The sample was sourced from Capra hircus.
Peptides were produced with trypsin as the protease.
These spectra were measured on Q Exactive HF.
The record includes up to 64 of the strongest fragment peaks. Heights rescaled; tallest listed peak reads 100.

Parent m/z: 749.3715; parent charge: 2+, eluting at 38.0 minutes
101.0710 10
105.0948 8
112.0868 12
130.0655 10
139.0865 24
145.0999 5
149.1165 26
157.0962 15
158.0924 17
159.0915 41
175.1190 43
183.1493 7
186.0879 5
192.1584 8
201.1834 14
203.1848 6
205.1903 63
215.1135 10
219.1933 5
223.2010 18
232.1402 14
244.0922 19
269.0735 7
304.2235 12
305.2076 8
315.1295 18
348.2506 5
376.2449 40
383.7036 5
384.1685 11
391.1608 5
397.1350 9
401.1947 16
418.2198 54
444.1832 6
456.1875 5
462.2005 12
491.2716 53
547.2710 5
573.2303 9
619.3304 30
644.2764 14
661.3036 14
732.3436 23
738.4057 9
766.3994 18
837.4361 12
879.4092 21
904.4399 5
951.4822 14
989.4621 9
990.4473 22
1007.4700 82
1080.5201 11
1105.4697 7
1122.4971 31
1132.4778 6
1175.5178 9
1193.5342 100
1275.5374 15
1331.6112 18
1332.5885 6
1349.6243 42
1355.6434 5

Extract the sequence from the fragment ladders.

Precursor neutral mass is 1496.728 Da (m/z 749.3715, charge state 2+).

Starting from water plus a proton (19.018), the y series reads from the C-terminus:
y1 175.1190: +156.1012 = R
y2 232.1402: +57.0212 = G
y3 418.2198: +186.0796 = W
y4 547.2710: +129.0512 = E
y5 661.3036: +114.0326 = N
y6 732.3436: +71.0400 = A
y7 879.4092: +147.0656 = F
y8 1007.4700: +128.0608 = Q
y9 1122.4971: +115.0271 = D
What is left from the last y ion to MH+: 375.24 = A with the terminal +304.21

b series, reading in from the N-terminus, initial value a proton (1.007):
b1 376.2449: +375.2376 = A with the terminal +304.21
b2 491.2716: +115.0267 = D
b3 619.3304: +128.0588 = Q
b4 766.3994: +147.0690 = F
b5 837.4361: +71.0367 = A
b6 951.4822: +114.0461 = N
b7 1080.5201: +129.0379 = E
Remainder from the last b ion to MH+ minus water: 399.21 = unidentified residues

The peptide (+304.21)-ADQFANEWGR is the match, with a theoretical mass of 1496.731 Da.

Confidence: 99%
Fragment annotation:
175.1190,y1
232.1402,y2
418.2198,y3
547.2710,y4
661.3036,y5
732.3436,y6
879.4092,y7
1007.4700,y8
1122.4971,y9
376.2449,b1
491.2716,b2
619.3304,b3
766.3994,b4
837.4361,b5
951.4822,b6
1080.5201,b7
158.0924,y1-NH3
215.1135,y2-NH3
401.1947,y3-NH3
644.2764,y5-NH3
989.4621,y8-H2O
990.4473,y8-NH3
1105.4697,y9-NH3
348.2506,a1
738.4057,a4
186.0879,internal AN
244.0922,internal DQ
315.1295,internal ANE
391.1608,internal DQF
462.2005,internal DQFA
101.0710,Q immonium
112.0868,R-NH3 immonium
159.0915,W immonium